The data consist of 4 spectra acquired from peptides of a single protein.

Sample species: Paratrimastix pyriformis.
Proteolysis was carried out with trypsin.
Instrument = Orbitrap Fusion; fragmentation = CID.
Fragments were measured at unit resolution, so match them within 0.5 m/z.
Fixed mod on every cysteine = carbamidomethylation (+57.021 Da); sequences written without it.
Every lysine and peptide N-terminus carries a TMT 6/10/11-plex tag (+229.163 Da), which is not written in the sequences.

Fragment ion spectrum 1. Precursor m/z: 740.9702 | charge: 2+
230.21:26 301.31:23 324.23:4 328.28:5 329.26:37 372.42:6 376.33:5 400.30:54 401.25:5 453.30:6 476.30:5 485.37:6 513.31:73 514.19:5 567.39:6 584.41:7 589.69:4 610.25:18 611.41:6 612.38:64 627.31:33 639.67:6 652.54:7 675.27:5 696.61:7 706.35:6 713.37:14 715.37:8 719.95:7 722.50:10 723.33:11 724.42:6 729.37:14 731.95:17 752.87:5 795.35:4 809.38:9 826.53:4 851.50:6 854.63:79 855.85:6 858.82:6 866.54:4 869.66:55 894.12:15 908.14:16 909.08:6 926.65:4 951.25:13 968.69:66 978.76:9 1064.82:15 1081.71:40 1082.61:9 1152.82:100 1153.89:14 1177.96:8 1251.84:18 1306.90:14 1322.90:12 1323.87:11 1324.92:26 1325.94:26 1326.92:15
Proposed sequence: VALVEIPLIER 99%
Labelled peaks: {"301.31": "a1", "329.26": "b1", "372.42": "a2", "400.30": "b2", "401.25": "b2 isotope", "485.37": "a3", "513.31": "b3", "514.19": "b3 isotope", "584.41": "a4", "612.38": "b4", "627.31": "y5", "722.50": "y6-H2O", "723.33": "b5-H2O or y6-NH3", "731.95": "precursor-H2O(2+)", "826.53": "a6", "851.50": "y7-H2O", "854.63": "b6", "869.66": "y7", "968.69": "y8", "1064.82": "b8", "1081.71": "y9", "1082.61": "y9 isotope", "1152.82": "y10", "1153.89": "y10 isotope", "1177.96": "b9", "1306.90": "b10"}

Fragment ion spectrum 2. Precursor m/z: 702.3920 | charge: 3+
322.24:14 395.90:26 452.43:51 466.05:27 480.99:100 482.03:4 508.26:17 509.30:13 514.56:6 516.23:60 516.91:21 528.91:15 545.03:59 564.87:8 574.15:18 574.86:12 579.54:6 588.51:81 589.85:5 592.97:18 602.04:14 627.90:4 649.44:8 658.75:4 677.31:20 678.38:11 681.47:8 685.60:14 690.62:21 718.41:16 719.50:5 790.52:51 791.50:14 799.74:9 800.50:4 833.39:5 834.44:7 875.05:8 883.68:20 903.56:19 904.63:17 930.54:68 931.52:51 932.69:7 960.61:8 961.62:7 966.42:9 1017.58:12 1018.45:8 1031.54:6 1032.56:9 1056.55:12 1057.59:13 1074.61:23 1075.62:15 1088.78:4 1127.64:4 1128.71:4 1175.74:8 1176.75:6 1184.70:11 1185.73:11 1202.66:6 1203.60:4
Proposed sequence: GGGLYLLGAGSPDPISVFR 99%
Labelled peaks: {"322.24": "y2", "395.90": "b6(2+)", "452.43": "b7(2+)", "466.05": "y8(2+)", "480.99": "b8(2+)", "508.26": "y4", "516.23": "b9(2+)", "528.91": "y10-H2O(2+)", "545.03": "b10(2+)", "579.54": "b11-H2O(2+)", "588.51": "b11(2+)", "592.97": "y12-H2O(2+)", "602.04": "y12(2+)", "627.90": "b12-H2O(2+)", "649.44": "a5 or y13-H2O(2+)", "677.31": "b5", "678.38": "b5 isotope", "685.60": "b13-H2O(2+)", "718.41": "y6", "719.50": "y6 isotope", "790.52": "b6", "791.50": "b6 isotope", "799.74": "b15(2+)", "833.39": "y7", "883.68": "b17-H2O(2+)", "903.56": "b7", "930.54": "y8", "931.52": "y8 isotope", "960.61": "b8", "961.62": "b8 isotope", "1017.58": "y9", "1018.45": "y9 isotope", "1031.54": "b9", "1056.55": "y10-H2O", "1074.61": "y10", "1075.62": "y10 isotope", "1088.78": "b10", "1127.64": "y11-H2O", "1175.74": "b11", "1176.75": "b11 isotope", "1202.66": "y12", "1203.60": "y12 isotope"}

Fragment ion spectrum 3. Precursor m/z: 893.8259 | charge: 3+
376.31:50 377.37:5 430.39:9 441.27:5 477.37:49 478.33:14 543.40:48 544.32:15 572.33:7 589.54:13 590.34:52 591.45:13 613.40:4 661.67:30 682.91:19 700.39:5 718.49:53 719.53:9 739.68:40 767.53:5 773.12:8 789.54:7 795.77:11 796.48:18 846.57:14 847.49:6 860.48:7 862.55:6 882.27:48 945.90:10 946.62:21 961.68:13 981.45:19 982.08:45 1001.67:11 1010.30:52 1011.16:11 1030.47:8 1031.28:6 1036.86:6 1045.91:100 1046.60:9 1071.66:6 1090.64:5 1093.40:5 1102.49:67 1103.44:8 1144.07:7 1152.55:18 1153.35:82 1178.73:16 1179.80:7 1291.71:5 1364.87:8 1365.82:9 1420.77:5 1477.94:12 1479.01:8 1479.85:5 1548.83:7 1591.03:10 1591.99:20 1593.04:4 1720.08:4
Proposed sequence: SLLPCTNYWLIQDGAGALTK 99%
Labelled peaks: {"376.31": "y1", "377.37": "y1 isotope", "430.39": "b2", "477.37": "y2", "478.33": "y2 isotope", "543.40": "b3", "544.32": "b3 isotope", "590.34": "y3", "591.45": "y3 isotope", "661.67": "y4", "682.91": "b9(2+)", "718.49": "y5", "719.53": "y5 isotope", "739.68": "b10(2+)", "789.54": "y6", "795.77": "b11(2+)", "846.57": "y7", "847.49": "y7 isotope", "945.90": "b14(2+)", "961.68": "y8", "981.45": "b15(2+)", "1010.30": "b16(2+)", "1045.91": "b17(2+)", "1071.66": "y9-H2O", "1102.49": "b18(2+)", "1152.55": "b19(2+)", "1178.73": "b8", "1179.80": "b8 isotope", "1364.87": "b9", "1365.82": "b9 isotope", "1477.94": "b10", "1479.01": "b10 isotope", "1591.03": "b11"}

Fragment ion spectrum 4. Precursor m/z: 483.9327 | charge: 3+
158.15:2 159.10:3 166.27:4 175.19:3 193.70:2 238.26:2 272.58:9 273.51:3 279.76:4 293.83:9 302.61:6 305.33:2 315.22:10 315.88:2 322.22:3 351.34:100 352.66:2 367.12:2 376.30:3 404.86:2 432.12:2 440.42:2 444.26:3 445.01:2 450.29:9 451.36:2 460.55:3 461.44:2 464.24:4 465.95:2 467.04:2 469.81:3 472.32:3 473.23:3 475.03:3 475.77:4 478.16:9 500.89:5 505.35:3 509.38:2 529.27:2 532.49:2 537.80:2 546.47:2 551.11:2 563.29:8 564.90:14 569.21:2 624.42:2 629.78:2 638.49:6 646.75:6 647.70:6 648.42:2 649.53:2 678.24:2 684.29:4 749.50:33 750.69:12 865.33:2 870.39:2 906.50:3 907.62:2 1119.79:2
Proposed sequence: RAEDWLQFR 99%
Labelled peaks: {"159.10": "imm(W)", "175.19": "y1", "293.83": "b3(2+)", "322.22": "y2", "351.34": "b4(2+)", "444.26": "b5(2+)", "450.29": "y3", "451.36": "y3 isotope", "478.16": "precursor-H2O(3+)", "500.89": "b6(2+)", "563.29": "y4", "564.90": "b7(2+)", "638.49": "b8(2+)", "749.50": "y5", "750.69": "y5 isotope"}

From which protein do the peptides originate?
Cilia- and flagella-associated protein 44 (PAPYR_294, A0ABQ8UVC0).